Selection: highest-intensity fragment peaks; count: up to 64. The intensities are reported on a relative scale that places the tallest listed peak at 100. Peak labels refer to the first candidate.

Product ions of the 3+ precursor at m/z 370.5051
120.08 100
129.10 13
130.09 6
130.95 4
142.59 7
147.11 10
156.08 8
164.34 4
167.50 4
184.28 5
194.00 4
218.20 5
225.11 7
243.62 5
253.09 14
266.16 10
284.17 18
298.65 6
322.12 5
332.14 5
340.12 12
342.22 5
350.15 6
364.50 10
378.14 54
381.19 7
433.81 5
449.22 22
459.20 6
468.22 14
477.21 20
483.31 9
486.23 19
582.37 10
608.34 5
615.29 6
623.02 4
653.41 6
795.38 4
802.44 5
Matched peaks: {"120.08": "immonium F", "378.14": "b3", "449.22": "a4", "477.21": "b4", "486.23": "y4", "284.17": "y2", "253.09": "internal DH", "468.22": "y4-H2O", "129.10": "y1-H2O", "340.12": "internal SDH", "364.50": "parent-H2O+++", "266.16": "y2-H2O", "147.11": "y1", "142.59": "y2++", "381.19": "y3-H2O", "459.20": "b4-H2O", "350.15": "a3", "130.09": "y1-NH3", "243.62": "y4++", "322.12": "internal SDH-H2O"}
Suggested sequence: [Gln->pyro-Glu]-QEHVFSDHK, probability 99%
PTMs: cyclisation to pyroglutamate on the N-terminus | Calculated mass: 1108.4938 Da | Mass error: -0.3 ppm | Matched intensity: 76% | Species: Trichoplusia ni | Measured neutral mass: 1108.493 Da

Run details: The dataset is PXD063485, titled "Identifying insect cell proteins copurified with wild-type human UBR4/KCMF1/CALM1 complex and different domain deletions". The sample originates from Trichoplusia ni. Recorded for this sample: strain: High Five cells; material: purified recombinant human UBR4/KCMF1/CALM1 complex with copurified insect proteins; extract: HisTrap affinity and size-exclusion purification. Protein digestion was performed with trypsin. The fragmentation method was HCD, and the measurements were made on Orbitrap Exploris 480.